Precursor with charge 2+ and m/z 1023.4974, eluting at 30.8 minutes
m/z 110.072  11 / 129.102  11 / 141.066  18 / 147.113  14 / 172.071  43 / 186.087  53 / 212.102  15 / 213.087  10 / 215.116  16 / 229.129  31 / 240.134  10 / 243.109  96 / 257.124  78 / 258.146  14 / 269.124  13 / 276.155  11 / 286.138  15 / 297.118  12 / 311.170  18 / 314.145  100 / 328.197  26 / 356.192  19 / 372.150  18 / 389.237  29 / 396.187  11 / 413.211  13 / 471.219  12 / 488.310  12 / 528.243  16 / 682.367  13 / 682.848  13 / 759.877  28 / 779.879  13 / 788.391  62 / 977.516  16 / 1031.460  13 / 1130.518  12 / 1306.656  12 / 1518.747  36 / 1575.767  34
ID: [Carbamidomethyl]-GGAAVDPDSGLEHSAHVLEK
ID confidence: toss-up
Also possible: GGAAVDPDSGLEHSAH[Carbamidomethyl]VLEK - long shot; GGAAVDPDSGLEH[Carbamidomethyl]SAHVLEK - long shot
Observed mass: 2044.980 Da
Identified fragments for the leading candidate: 314.145 (b4), 243.109 (b3), 172.071 (b2), 1518.747 (y14), 389.237 (y3), 759.877 (y14(2+)), 215.116 (a3), 528.243 (b6), 286.138 (int. AVD), 258.146 (y2-18), 147.113 (y1), 413.211 (b5), 488.310 (y4), 1306.656 (y12), 110.072 (imm. H), 276.155 (y2), 129.102 (y1-18), 213.087 (int. DP)

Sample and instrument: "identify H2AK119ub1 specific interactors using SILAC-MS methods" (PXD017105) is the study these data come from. Origin (species): Homo sapiens. The digesting enzyme was trypsin. The mass spectrometer used was Q Exactive, with HCD as the fragmentation method.